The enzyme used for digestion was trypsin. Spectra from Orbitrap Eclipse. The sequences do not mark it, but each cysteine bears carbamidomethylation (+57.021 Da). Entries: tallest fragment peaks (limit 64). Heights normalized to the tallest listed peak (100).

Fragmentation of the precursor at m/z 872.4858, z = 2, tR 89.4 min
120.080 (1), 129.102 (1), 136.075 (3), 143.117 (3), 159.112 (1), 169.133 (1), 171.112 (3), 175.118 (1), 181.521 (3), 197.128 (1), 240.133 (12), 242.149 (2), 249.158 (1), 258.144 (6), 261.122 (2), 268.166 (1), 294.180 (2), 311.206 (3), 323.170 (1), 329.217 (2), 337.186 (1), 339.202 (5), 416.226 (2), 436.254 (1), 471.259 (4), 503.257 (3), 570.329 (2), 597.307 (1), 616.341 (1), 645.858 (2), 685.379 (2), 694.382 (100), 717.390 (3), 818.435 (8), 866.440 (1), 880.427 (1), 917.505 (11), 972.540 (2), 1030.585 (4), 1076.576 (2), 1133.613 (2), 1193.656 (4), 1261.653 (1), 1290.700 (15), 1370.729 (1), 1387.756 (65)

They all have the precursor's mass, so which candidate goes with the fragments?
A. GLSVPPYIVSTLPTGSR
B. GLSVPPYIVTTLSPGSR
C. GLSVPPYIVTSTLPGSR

The peptide is GLSVPPYIVTTLSPGSR (B). Matches (b and y ions) = 11 for A, 15 for B and 13 for C.

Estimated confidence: 0.99
Peak assignments: Y immonium 136.075, a2 143.117, internal-VP-CO 169.133, b2 171.112, y1 175.118, internal-VP 197.128, b3-H2O 240.133, b3 258.144, internal-PY 261.122, internal-VPP 294.180, b4-H2O 339.202, y4 416.226, b5-H2O 436.254, internal-PPYI 471.259, y5 503.257, internal-PPYIV 570.329, y6 616.341, y12 2+ 645.858, y13-H2O 2+ 685.379, y13 2+ 694.382, y7 717.390, y8 818.435, y9 917.505, y10 1030.585, y11 1193.656, y12 1290.700, y13-NH3 1370.729, y13 1387.756